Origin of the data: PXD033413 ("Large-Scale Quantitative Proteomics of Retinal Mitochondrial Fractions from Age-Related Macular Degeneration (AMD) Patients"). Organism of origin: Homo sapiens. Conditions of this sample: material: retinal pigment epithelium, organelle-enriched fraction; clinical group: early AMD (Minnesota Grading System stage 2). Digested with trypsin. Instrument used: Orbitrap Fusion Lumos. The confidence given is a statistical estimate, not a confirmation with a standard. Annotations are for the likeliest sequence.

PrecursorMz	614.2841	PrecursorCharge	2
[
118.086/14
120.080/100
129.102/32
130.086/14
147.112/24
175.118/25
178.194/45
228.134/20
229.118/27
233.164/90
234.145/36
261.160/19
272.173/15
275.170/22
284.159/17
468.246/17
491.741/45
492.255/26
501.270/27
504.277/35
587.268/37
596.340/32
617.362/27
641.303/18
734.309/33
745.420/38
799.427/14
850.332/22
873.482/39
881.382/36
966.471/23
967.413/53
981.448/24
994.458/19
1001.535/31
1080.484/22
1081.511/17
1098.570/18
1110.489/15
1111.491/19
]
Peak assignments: 118.086 [y1 +V]; 587.268 [y6]; 967.413 [y9 +NEH]; 1080.484 [y10 +L]; 261.160 [b2 +FL]; 641.303 [b5 +NEH]; 981.448 [b9]; 1110.489 [b10 +E]; 229.118 [y2-H2O]; 233.164 [a2]; 120.080 [imm. F]; 1111.491 [b10 M+1]
Top hit: FLNEHPGGEEV (0.99)
Calculated monoisotopic mass: 1226.5568 Da
Share of listed intensity explained: 37%
Bonds covered: 5 of 10
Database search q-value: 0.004
Protein: Cytochrome b5 type B (CYB5B, O43169)
Position in protein: 55-65
Species: Homo sapiens
Specificity: one end was not made by the enzyme